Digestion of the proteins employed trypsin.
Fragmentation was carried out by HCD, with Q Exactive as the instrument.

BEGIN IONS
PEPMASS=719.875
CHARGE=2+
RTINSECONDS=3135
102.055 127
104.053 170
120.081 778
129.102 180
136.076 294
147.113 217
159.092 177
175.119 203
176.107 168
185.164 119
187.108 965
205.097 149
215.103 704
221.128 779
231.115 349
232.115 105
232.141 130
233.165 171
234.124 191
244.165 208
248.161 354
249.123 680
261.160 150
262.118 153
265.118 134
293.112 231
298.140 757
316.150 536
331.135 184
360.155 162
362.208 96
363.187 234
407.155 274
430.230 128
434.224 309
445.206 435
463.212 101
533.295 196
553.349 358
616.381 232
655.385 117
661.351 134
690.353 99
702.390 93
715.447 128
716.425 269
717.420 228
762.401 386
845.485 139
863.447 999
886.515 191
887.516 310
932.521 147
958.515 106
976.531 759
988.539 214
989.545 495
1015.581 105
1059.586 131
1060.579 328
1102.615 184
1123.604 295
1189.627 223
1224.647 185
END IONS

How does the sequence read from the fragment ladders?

Precursor record: m/z 719.875 | charge 2+ | neutral mass 1437.735 Da.

y ladder, starting at 19.018 for water plus a proton, read from the C-terminus:
y1 147.113: +128.095 = K
y2 248.161: +101.048 = T
y3 363.187: +115.026 = D
y4 434.224: +71.037 = A
y5 533.295: +99.071 = V
y6 661.351: +128.056 = Q
y7 762.401: +101.050 = T
y8 863.447: +101.046 = T
y9 976.531: +113.084 = L/I
y10 1123.604: +147.073 = F
y11 1224.647: +101.043 = T
From the last y ion up to MH+: 214.10 = possibly D + V

b series read N-terminus first; origin at a proton (1.007):
b2 215.103: +214.096 = possibly D + V
b3 316.150: +101.047 = T

What the steps support is {214.096}TFLTTQVADTK; they leave the rest open. Each L may be isoleucine.

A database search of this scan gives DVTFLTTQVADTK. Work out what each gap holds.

The gap of 214.096 is DV, calculated 214.095.
Calculated mass 1437.735 Da; observed 1437.735 Da.

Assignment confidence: almost certain, 99%
Annotated peaks:
147.113 y1
248.161 y2
363.187 y3
434.224 y4
533.295 y5
661.351 y6
762.401 y7
863.447 y8
976.531 y9
1123.604 y10
1224.647 y11
215.103 b2
316.150 b3
129.102 y1-18
958.515 y9-18
298.140 b3-18
445.206 b4-18
187.108 a2
221.128 int. TF-28
231.115 int. TF-18
233.165 int. FL-28
249.123 int. TF
261.160 int. FL
362.208 int. TFL
430.230 int. TTQV
120.081 imm. F